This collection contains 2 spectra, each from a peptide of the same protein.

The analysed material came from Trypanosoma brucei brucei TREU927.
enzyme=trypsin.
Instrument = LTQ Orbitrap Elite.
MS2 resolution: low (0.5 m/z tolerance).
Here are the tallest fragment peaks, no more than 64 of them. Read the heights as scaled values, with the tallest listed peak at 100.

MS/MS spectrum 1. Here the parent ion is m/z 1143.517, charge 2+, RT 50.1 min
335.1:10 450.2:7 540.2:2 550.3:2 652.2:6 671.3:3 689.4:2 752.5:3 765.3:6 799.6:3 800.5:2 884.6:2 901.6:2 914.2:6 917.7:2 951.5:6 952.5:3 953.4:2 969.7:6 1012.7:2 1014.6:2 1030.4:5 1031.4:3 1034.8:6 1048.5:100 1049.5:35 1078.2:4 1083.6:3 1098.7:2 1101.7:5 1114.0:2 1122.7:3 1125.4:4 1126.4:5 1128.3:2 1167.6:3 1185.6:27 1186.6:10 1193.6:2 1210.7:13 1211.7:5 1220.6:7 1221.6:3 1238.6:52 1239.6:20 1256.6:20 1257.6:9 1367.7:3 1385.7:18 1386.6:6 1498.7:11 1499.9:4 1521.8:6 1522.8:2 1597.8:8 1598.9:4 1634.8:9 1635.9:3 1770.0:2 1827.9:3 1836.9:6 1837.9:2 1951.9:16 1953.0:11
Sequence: MSLQGGDVLEAHPWLSDDC(+57.02)R
Probability correct: 0.99
Fragment assignments: 335.1 = y2, 450.2 = y3, 652.2 = y5, 671.3 = b7-H2O, 689.4 = b7, 765.3 = y6, 799.6 = y13 2+, 901.6 = b9, 951.5 = y7, 952.5 = y7 M+1, 1048.5 = y8, 1049.5 = y8 M+1, 1078.2 = y19 2+, 1083.6 = b11-H2O, 1101.7 = b11, 1167.6 = y9-H2O, 1185.6 = y9, 1186.6 = y9 M+1, 1210.7 = a12, 1220.6 = b12-H2O, 1238.6 = b12, 1239.6 = b12 M+1, 1256.6 = y10, 1257.6 = y10 M+1, 1367.7 = y11-H2O, 1385.7 = y11, 1386.6 = y11 M+1, 1498.7 = y12, 1499.9 = y12 M+1, 1521.8 = b14, 1522.8 = b14 M+1, 1597.8 = y13, 1598.9 = y13 M+1, 1634.8 = b15, 1635.9 = b15 M+1, 1770.0 = y15, 1836.9 = b17, 1837.9 = b17 M+1, 1951.9 = b18, 1953.0 = b18 M+1

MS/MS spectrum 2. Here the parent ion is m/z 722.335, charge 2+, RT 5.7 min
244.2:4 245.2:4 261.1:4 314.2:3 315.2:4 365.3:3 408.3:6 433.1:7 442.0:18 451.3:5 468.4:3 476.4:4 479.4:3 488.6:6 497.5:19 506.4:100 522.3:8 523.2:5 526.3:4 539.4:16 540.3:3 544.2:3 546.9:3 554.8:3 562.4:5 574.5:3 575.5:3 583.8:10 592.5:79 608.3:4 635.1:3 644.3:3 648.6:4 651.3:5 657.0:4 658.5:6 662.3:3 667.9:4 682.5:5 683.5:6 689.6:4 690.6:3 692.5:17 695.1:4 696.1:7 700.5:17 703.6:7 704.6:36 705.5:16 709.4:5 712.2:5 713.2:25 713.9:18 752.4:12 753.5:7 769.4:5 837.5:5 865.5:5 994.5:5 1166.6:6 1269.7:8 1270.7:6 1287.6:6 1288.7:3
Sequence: MEGDELTEAHRR
Probability correct: 0.99
Fragment assignments: 261.1 = b2, 314.2 = y2-NH3, 433.1 = b4, 442.0 = y7 2+, 451.3 = y3-NH3, 468.4 = y3, 497.5 = y8-H2O 2+, 506.4 = y8 2+, 522.3 = y4-NH3, 539.4 = y4, 540.3 = y4 M+1, 544.2 = b5-H2O, 592.5 = y10 2+, 651.3 = y5-NH3, 713.2 = precursor-H2O 2+, 752.4 = y6-NH3, 769.4 = y6, 865.5 = y7-NH3, 994.5 = y8-NH3, 1166.6 = y10-NH3, 1269.7 = b11, 1270.7 = b11 M+1

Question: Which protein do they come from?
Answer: CCHC-type domain-containing protein (28H13.350, Q586W3).

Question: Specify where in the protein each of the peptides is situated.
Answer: MSLQGGDVLEAHPWLSDDCR (311-330), MEGDELTEAHRR (549-560).

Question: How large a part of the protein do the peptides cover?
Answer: A total of 32 of 892 residues (4%).